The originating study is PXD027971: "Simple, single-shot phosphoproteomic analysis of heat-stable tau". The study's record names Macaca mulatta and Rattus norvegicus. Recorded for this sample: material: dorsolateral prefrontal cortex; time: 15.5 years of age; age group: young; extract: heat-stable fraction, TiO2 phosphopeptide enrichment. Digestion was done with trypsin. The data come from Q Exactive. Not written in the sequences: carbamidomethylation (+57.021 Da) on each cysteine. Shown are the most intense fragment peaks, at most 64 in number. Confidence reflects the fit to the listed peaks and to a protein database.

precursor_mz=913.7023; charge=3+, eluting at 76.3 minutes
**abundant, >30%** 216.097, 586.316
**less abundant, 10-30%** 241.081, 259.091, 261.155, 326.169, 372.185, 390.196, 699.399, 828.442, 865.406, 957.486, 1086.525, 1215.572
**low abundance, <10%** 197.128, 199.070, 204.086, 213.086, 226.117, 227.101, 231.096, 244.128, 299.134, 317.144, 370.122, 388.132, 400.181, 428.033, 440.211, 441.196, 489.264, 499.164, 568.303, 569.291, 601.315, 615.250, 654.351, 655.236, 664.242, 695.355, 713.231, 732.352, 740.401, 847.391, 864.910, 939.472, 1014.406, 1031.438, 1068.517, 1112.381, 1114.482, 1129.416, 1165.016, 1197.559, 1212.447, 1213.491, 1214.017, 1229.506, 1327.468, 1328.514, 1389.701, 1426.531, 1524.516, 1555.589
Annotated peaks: y5+ 586.316, b2+ 216.097, y6+ 699.399, y9+ 1086.525, y10+ 1215.572, y2+ 261.155, y3-H2O+ 372.185, y7+ 828.442, y8+ 957.486, y3+ 390.196, int(EE-H2O) 241.081, int(EE) 259.091, int(PVE) 326.169, y5-NH3+ 569.291, int(EEE-H2O) 370.122, b12-H3PO4+ 1327.468, int(PVEN) 440.211, b2-NH3+ 199.070, int(PV) 197.128, b10-NH3+ 1112.381, b3+ 317.144, b13-H3PO4+ 1426.531, int(EEE) 388.132, y10-H2O+ 1197.559, y9-H2O+ 1068.517, y2-NH3+ 244.128, b4-H2O+ 400.181, y5-H2O+ 568.303, b11-H3PO4+ 1212.447, b14-H3PO4+ 1555.589, b8+ 847.391, b12-H3PO4++ 664.242, y4+ 489.264, b13+ 1524.516, b10-H3PO4+ 1031.438, b7+ 732.352, int(EE-CO) 231.096, y8-H2O+ 939.472, b3-H2O+ 299.134, b10+ 1129.416, b12++ 713.231
Best hit: SQTTTGRDS(+79.97)DT(+79.97)DVEEEELPVENK
Est. probability: 90%
Modified residues: phosphorylation on S9 and phosphorylation on T11 | Chemical formula: C103H169N29O54P2 | Calculated monoisotopic mass: 2738.0845 Da | Stretches of unproven order: S1-Q2, T4-R7, S9-D10, T11-D12, N22-K23